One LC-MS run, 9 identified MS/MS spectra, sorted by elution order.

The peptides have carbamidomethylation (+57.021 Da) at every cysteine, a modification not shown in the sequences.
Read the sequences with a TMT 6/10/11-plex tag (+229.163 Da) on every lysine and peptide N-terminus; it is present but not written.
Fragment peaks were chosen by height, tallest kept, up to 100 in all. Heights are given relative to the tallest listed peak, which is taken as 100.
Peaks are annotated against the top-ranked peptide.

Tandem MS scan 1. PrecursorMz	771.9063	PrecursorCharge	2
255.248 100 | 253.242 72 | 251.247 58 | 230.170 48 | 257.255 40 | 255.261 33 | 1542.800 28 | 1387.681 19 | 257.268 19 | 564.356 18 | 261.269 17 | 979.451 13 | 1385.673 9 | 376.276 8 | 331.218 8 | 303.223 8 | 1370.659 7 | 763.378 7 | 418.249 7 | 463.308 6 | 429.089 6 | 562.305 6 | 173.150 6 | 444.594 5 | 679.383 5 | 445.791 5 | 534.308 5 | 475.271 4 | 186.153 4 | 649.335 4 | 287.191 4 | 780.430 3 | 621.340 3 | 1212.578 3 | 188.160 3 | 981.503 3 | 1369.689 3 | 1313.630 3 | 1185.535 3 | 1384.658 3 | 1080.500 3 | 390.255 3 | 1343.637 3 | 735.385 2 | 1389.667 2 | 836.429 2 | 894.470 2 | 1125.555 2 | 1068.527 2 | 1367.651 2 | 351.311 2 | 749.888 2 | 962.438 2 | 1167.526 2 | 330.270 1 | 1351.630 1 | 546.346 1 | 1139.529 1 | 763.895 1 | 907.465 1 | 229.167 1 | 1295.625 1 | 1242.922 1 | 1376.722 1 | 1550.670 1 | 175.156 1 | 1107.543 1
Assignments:
376.276  y1 +K
463.308  y2 +S
564.356  y3 +T
679.383  y4 +D
780.430  y5 +T
894.470  y6 +N
981.503  y7 +S
1068.527  y8 +S
1125.555  y9 +G
1212.578  y10 +S
331.218  b1 +T
418.249  b2 +S
475.271  b3 +G
562.305  b4 +S
649.335  b5 +S
763.378  b6 +N
979.451  b8 +TD
1080.500  b9 +T
1167.526  b10 +S
546.346  y3-18
1107.543  y9-18
303.223  a1
390.255  a2
534.308  a4
621.340  a5
735.385  a6
1542.800  precursor
230.170  intact tag
Proposed peptide: TSGSSNTDTSK, very strong
Share of listed intensity explained: 32%
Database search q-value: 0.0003
Species: Cyprinodon variegatus
Order taken from the database: none

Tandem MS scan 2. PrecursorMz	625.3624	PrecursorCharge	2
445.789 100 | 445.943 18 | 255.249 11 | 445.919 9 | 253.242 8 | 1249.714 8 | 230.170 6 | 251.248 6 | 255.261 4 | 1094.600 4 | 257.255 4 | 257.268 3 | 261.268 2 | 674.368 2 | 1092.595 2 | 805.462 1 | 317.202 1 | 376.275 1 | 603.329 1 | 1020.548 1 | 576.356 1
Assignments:
376.275  y1 +K
576.356  y3 +AE
805.462  y6 +GTA
317.202  b1 +S
603.329  b4 +QGT
674.368  b5 +A
1249.714  precursor
230.170  intact tag
Proposed peptide: SQGTAAEK, strong
Share of listed intensity explained: 11%
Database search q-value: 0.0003
Order taken from the database: G3-T4, A6-E7

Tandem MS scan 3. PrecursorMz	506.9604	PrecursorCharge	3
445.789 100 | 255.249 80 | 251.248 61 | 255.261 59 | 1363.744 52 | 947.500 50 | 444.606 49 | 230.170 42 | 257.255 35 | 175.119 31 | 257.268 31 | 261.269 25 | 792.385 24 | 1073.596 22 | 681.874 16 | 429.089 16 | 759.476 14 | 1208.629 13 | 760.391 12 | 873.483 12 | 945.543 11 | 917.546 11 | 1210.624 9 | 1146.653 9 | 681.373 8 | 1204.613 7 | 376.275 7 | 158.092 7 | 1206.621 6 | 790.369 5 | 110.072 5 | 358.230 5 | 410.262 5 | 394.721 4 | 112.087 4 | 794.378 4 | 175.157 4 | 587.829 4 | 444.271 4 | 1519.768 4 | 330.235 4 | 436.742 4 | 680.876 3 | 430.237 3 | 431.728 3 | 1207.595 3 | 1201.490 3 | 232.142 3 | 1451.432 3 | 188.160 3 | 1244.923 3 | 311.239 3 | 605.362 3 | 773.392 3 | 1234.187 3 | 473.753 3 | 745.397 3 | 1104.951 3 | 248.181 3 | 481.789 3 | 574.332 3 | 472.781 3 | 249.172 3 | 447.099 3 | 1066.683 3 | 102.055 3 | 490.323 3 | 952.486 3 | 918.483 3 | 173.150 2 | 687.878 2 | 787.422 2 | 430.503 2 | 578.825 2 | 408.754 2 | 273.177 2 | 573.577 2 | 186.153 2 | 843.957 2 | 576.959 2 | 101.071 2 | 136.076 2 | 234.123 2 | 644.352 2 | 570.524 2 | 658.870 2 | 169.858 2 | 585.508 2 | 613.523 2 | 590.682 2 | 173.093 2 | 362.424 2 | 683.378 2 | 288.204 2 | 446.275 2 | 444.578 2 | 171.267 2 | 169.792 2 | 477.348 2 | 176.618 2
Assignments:
175.119  y1 +R
232.142  y2 +G
446.275  y4 +TI
574.332  y5 +Q
760.391  y7 +GE
759.476  b3 +GKD
408.754  b4(2+) +G
945.543  b5 +E
1073.596  b6 +Q
587.829  b7(2+) +T
158.092  y1-17
578.825  b7-18(2+)
917.546  a5
101.071  Imm-Q
102.055  Imm-E
112.087  Imm-R-17
230.170  intact tag
Proposed peptide: GKDGEQTIGR, strong
Share of listed intensity explained: 17%
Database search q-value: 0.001
Species: Cyprinodon variegatus
Order taken from the database: G1-D3

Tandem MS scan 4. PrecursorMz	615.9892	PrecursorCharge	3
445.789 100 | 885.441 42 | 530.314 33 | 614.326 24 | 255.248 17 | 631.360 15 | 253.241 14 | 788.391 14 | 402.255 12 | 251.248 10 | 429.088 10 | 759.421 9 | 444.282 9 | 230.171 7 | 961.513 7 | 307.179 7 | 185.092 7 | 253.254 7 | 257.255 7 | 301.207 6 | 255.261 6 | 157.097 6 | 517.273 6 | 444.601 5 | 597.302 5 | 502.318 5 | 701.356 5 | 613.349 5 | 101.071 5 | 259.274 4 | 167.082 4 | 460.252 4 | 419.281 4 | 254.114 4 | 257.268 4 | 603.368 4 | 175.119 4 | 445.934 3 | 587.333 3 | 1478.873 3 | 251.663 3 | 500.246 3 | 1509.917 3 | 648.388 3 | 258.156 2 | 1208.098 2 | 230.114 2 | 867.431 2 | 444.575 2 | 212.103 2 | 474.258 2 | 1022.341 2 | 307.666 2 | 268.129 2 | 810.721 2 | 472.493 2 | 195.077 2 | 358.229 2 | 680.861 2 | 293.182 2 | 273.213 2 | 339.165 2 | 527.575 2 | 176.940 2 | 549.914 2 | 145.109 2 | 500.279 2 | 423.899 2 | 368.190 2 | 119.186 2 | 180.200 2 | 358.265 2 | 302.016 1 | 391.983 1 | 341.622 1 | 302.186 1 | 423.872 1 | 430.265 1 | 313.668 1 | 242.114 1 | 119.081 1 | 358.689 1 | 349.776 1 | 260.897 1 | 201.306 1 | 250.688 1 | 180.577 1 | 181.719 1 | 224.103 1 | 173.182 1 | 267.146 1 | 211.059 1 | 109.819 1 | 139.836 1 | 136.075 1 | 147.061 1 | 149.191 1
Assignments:
175.119  y1 +R
460.252  y4 +PST
517.273  y5 +G
614.326  y6 +P
307.666  y6(2+)
701.356  y7 +S
788.391  y8 +S
885.441  y9 +P
301.207  b1 +A
402.255  b2 +T
530.314  b3 +Q
631.360  b4 +T
759.421  b5 +Q
961.513  b7 +TT
258.156  y2-18
500.246  y5-17
597.302  y6-17
867.431  y9-18
613.349  b4-18
273.213  a1
502.318  a3
603.368  a4
224.103  int. SPG-18
242.114  int. SPG
339.165  int. SPGP
101.071  Imm-Q
230.171  intact tag
Proposed peptide: ATQTQTTPSSPGPSTR, very strong
Share of listed intensity explained: 42%
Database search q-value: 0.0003
Order taken from the database: P13-T15

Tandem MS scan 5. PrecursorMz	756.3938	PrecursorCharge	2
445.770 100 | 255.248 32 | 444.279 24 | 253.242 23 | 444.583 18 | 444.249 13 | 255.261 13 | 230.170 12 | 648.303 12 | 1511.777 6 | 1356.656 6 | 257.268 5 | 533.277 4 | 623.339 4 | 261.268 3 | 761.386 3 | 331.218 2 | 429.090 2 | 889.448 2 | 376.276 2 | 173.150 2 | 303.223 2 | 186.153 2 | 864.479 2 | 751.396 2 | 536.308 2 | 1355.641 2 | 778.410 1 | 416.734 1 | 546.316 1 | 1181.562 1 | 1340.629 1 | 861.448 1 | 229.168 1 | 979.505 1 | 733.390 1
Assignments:
376.276  y1 +K
536.308  y2 +C
623.339  y3 +S
751.396  y4 +Q
864.479  y5 +L
979.505  y6 +D
1181.562  y8 +SD
331.218  b1 +T
533.277  b3 +SD
648.303  b4 +D
761.386  b5 +L
889.448  b6 +Q
733.390  y4-18
303.223  a1
861.448  a6
1511.777  precursor
230.170  intact tag
Proposed peptide: TSDDLQSCK, strong
Share of listed intensity explained: 19%
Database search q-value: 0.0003
Species: Cyprinodon variegatus
Order taken from the database: S2-D3

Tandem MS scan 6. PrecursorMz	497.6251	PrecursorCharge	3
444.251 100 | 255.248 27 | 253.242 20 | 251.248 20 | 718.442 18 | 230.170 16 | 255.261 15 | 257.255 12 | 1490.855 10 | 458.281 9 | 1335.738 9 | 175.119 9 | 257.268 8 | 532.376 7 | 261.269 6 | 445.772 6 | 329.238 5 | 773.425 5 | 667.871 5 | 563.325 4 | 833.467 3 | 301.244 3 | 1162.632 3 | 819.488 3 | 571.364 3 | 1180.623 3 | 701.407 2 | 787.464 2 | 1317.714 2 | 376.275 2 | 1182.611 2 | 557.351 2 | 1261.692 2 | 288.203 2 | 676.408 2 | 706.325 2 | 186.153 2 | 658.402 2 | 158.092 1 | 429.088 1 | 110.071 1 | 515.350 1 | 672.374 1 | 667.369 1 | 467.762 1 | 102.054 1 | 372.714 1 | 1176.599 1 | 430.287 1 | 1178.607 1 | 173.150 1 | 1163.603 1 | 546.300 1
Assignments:
175.119  y1 +R
718.442  y4 +AKD
819.488  y5 +T
467.762  y6(2+) +D
1162.632  y8 +LD
329.238  b1 +V
557.351  b3 +LD
672.374  b4 +D
773.425  b5 +T
158.092  y1-17
301.244  a1
1490.855  precursor
230.170  intact tag
Proposed peptide: VLDDTAKDR, strong
Share of listed intensity explained: 21%
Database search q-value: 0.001
Species: Cyprinodon variegatus
Order taken from the database: L2-D3, A6-D8

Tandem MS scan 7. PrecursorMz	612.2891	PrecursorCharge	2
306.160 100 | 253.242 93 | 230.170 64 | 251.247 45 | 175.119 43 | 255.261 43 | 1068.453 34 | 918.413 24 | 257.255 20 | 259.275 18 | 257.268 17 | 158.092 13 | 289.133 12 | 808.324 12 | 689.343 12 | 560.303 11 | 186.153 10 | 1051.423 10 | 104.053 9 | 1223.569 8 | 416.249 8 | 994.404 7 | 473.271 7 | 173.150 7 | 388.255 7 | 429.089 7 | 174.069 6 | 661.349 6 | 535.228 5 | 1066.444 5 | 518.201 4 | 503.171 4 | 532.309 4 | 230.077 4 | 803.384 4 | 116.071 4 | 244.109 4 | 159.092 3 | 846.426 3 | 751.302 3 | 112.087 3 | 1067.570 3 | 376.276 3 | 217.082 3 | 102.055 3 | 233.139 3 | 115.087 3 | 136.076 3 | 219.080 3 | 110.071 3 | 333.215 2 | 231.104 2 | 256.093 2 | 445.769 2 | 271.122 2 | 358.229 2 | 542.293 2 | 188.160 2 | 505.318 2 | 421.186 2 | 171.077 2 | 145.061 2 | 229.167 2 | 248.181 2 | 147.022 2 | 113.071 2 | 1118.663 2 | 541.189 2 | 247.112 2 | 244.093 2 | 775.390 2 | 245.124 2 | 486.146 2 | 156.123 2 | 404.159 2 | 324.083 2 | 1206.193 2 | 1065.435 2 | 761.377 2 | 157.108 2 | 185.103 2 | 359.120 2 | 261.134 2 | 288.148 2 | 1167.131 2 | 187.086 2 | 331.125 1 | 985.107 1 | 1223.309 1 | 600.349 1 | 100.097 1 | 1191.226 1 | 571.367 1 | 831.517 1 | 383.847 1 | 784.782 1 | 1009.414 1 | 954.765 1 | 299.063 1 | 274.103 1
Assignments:
175.119  y1 +R
306.160  y2 +M
421.186  y3 +D
535.228  y4 +N
751.302  y6 +SE
808.324  y7 +G
416.249  b1 +W
473.271  b2 +G
560.303  b3 +S
689.343  b4 +E
803.384  b5 +N
918.413  b6 +D
157.108  y1-18
158.092  y1-17
288.148  y2-18
289.133  y2-17
404.159  y3-17
518.201  y4-17
542.293  b3-18
388.255  a1
532.309  a3
661.349  a4
775.390  a5
1223.569  precursor
256.093  int. GSE-18
274.103  int. GSE
331.125  int. SEN
359.120  int. END
102.055  Imm-E
104.053  Imm-M
112.087  Imm-R-17
159.092  Imm-W
230.170  intact tag
Proposed peptide: WGSENDMR, very strong
Share of listed intensity explained: 47%
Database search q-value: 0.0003
Species: Cyprinodon variegatus
Order taken from the database: none

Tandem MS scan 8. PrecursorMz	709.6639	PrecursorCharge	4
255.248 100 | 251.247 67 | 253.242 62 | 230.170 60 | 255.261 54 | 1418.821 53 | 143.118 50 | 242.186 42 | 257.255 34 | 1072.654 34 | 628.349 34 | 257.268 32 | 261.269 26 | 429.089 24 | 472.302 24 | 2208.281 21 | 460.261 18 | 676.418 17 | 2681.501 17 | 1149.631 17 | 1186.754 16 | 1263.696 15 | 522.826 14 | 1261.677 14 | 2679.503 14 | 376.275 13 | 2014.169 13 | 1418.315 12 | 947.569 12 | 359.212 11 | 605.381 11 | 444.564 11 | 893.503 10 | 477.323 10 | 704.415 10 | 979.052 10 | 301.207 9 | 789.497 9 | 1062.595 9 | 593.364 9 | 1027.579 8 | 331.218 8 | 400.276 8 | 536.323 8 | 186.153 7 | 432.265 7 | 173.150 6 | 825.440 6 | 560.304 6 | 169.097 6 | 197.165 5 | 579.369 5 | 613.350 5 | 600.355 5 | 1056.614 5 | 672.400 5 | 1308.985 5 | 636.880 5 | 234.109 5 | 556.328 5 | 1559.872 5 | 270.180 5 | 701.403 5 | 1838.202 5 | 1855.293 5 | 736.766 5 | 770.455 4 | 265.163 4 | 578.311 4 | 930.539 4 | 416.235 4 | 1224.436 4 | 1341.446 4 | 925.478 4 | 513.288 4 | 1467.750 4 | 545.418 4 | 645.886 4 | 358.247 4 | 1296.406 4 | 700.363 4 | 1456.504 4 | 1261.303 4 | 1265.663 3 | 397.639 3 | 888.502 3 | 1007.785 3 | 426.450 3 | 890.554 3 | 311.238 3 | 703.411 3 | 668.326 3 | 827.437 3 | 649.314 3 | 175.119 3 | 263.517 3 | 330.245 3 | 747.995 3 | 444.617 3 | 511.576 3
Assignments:
376.275  y1 +K
1186.754  y6
1559.872  y9 +EED
2014.169  y11 +PK
704.415  y12(3+) +P
2208.281  y13 +P
736.766  y13(3+)
359.212  b1 +E
460.261  b2 +T
628.349  b4 +PA
703.411  b9(2+)
825.440  b11(2+) +ED
331.218  a1
432.265  a2
600.355  a4
1418.315  precursor(2+)
230.170  intact tag
Proposed peptide: ETPAPPPKEEDLPENKK, strong
Share of listed intensity explained: 19%
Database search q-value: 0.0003
Species: Cyprinodon variegatus
Order taken from the database: P3-A4, P7-K8, E10-D11, L12-K16

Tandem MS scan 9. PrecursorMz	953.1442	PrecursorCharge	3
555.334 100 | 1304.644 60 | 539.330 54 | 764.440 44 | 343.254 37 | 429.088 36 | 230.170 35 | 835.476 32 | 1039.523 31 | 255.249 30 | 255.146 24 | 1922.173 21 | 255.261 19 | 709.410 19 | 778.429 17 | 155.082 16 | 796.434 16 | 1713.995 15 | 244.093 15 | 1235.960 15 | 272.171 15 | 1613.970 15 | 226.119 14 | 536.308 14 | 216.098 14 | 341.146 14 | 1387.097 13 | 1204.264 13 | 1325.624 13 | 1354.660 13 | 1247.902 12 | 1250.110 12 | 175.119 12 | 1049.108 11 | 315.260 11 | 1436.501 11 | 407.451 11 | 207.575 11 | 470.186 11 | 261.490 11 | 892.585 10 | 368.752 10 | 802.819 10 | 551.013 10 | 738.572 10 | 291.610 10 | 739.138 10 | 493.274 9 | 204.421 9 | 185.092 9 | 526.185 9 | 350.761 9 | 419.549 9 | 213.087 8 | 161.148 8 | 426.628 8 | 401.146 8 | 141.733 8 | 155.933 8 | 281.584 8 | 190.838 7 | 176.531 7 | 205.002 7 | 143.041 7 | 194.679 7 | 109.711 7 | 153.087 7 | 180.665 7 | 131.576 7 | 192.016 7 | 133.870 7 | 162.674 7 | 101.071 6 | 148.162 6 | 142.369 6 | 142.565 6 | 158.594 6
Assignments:
175.119  y1 +R
272.171  y2 +P
539.330  y5 +PGL
764.440  y7 +PQ
835.476  y8 +A
1304.644  y12
343.254  b1 +L
555.334  b3 +PD
709.410  b5 +PG
796.434  b6 +S
1039.523  b9 +AGD
255.146  y2-17
778.429  b6-18
315.260  a1
216.098  int. GSA
244.093  int. AGD
341.146  int. PDQ
470.186  int. PDQE
493.274  int. PQPGL
101.071  Imm-Q
230.170  intact tag
Proposed peptide: LPDPGSAGDQADSLPDQEAPQPGLPR, strong
Share of listed intensity explained: 49%
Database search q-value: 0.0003
Order taken from the database: P2-D3, P4-G5, A7-D9, Q10-L14, P15-E18, P20-Q21, P22-L24

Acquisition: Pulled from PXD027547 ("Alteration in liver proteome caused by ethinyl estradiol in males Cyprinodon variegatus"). Derived from Cyprinodon variegatus. Experimental condition: run type: fraction series; material: liver; sex: male; TMT mix: 5 ethinyl estradiol 100 ng/L pools and 5 solvent control (DMSO) pools; time: 7 days exposure. The protein sample was treated with trypsin for digestion. For these measurements the instrument was LTQ Orbitrap Elite.